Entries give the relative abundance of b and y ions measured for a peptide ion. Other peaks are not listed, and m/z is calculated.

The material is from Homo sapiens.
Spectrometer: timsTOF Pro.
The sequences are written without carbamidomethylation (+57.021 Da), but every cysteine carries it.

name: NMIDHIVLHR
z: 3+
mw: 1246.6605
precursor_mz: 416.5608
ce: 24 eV
#m/z;Height;annotation
637.414;0.73;y5
524.330;1.00;y4
501.796;0.75;y8++
445.254;0.84;y7++
425.262;0.56;y3
312.178;0.87;y2
$$$$

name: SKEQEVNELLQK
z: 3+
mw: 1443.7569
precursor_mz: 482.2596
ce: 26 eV
#m/z;Height;annotation
744.425;1.00;y6
630.382;0.84;y5
602.278;0.60;b5
388.255;0.91;y3
345.177;0.87;b3
$$$$

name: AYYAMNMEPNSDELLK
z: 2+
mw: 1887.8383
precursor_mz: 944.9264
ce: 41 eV
#m/z;Height;annotation
1289.604;0.78;y11
1175.561;0.58;y10
1044.521;0.43;y9
915.478;0.49;y8
714.292;0.45;b6
600.249;0.86;b5
502.324;0.51;y4
469.208;0.14;b4
398.171;0.43;b3
235.108;1.00;b2
$$$$

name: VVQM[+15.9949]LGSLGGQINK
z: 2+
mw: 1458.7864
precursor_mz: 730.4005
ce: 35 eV
#m/z;Height;annotation
1133.598;0.34;y11
873.479;0.24;y9
816.457;0.35;y8
731.376;0.55;b7
729.425;0.22;y7
616.341;1.00;y6
587.322;0.16;b5
559.320;0.47;y5
474.238;0.60;b4
374.240;0.48;y3
$$$$

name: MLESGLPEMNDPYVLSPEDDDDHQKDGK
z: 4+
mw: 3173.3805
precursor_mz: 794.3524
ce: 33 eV
#m/z;Height;annotation
1598.693;0.24;y14
1398.577;0.11;y12
1301.524;0.11;y11
1217.518;0.18;b11
1172.481;0.20;y10
1102.491;0.20;b10
1093.977;0.31;y19++
1057.454;0.28;y9
1036.956;0.43;y18++
988.448;0.32;b9
979.442;0.97;y17++
942.428;0.29;y8
930.916;0.35;y16++
857.407;0.21;b8
849.384;0.66;y15++
827.401;0.04;y7
799.850;0.48;y14++
743.308;1.00;y13++
728.365;0.25;b7
712.374;0.10;y6
699.792;0.58;y12++
631.312;0.76;b6
586.744;0.09;y10++
518.228;0.61;b5
471.717;0.35;y8++
461.206;0.21;b4
447.256;0.22;y4
374.174;0.22;b3
356.690;0.65;y6++
319.161;0.37;y3
245.132;0.29;b2
$$$$

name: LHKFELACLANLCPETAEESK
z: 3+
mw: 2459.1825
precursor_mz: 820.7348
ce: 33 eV
#m/z;Height;annotation
1348.605;0.07;y12
1297.672;0.28;b11
1277.568;0.16;y11
1183.629;0.14;b10
1163.525;0.11;y10
1112.592;0.40;b9
1050.441;0.15;y9
1049.508;0.07;b18++
999.508;0.14;b8
890.410;1.00;y8
846.882;0.27;y15++
839.477;0.16;b7
811.363;0.21;y14++
793.357;0.18;y7
785.897;0.38;b13++
768.440;0.18;b6
705.882;0.26;b12++
664.315;0.26;y6
655.356;0.18;b5
649.340;0.59;b11++
639.288;0.26;y11++
592.318;0.45;b10++
563.267;0.40;y5
556.800;0.30;b9++
526.314;0.20;b4
525.724;0.29;y9++
500.258;0.35;b8++
492.230;0.23;y4
445.709;0.43;y8++
379.245;0.44;b3
363.187;0.22;y3
282.137;0.25;y5++
251.150;0.33;b2
$$$$

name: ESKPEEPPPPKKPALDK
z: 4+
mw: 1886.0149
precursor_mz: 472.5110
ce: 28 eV
#m/z;Height;annotation
671.409;0.72;y6
594.361;1.00;y11++
545.835;0.79;y10++
543.314;0.60;y5
497.308;0.88;y9++
448.782;0.88;y8++
446.261;0.69;y4
$$$$

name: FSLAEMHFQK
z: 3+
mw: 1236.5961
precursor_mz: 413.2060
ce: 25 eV
#m/z;Height;annotation
890.419;0.47;y7
819.382;0.37;y6
690.339;0.35;y5
559.299;1.00;y4
445.713;0.72;y7++
422.240;0.72;y3
410.195;0.94;y6++
$$$$

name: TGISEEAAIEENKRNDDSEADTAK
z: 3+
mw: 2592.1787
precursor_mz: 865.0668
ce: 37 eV
#m/z;Height;annotation
1080.488;0.65;b20++
1053.483;0.52;y19++
988.961;1.00;y18++
953.443;0.81;y17++
917.924;0.75;y16++
872.436;0.33;b9
861.382;0.70;y15++
796.861;0.79;y14++
759.352;0.38;b8
721.336;0.66;y7
688.315;0.90;b7
359.193;0.62;b4
$$$$

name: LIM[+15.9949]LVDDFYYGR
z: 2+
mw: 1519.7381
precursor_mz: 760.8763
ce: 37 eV
#m/z;Height;annotation
1294.577;0.17;y10
1147.542;0.30;y9
1034.458;0.62;y8
935.389;1.00;y7
820.362;0.31;y6
816.417;0.49;b7
705.336;0.33;y5
586.363;0.48;b5
558.267;0.24;y4
487.295;0.32;b4
395.204;0.36;y3
374.211;0.73;b3
232.140;0.19;y2
$$$$

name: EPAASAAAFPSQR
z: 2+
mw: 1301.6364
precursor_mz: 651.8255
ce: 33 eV
#m/z;Height;annotation
1076.548;0.10;y11
1005.511;0.05;y10
934.474;0.38;y9
847.442;0.45;y8
776.405;0.28;y7
705.368;1.00;y6
634.331;0.82;y5
598.283;0.32;b7
527.246;0.26;b6
487.262;0.42;y4
456.209;0.20;b5
369.177;0.37;b4
303.178;0.48;y2
$$$$

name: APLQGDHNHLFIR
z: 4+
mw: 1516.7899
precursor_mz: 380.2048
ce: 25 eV
#m/z;Height;annotation
1108.565;0.75;y9
936.516;0.30;y7
833.390;0.26;b8
799.457;0.26;y6
685.414;0.39;y5
554.786;0.46;y9++
548.355;0.84;y4
435.271;1.00;y3
410.240;0.05;b4
400.232;0.10;y6++
288.203;0.36;y2
$$$$

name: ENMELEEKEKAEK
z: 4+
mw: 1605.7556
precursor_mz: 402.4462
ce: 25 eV
#m/z;Height;annotation
990.510;0.56;y8
732.425;0.60;y6
617.260;0.32;b5
604.330;0.58;y5
552.301;1.00;y9++
495.759;0.71;y8++
475.287;0.51;y4
431.237;0.88;y7++
347.193;0.27;y3
244.093;0.86;b2
$$$$

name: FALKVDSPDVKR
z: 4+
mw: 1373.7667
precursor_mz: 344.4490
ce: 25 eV
#m/z;Height;annotation
915.489;0.62;y8
816.421;0.50;y7
701.394;0.88;y6
674.387;0.89;b6
614.362;1.00;y5
614.356;0.34;y11++
522.296;0.79;y9++
517.309;0.67;y4
402.282;0.37;y3
307.685;1.00;y5++
303.214;0.89;y2
$$$$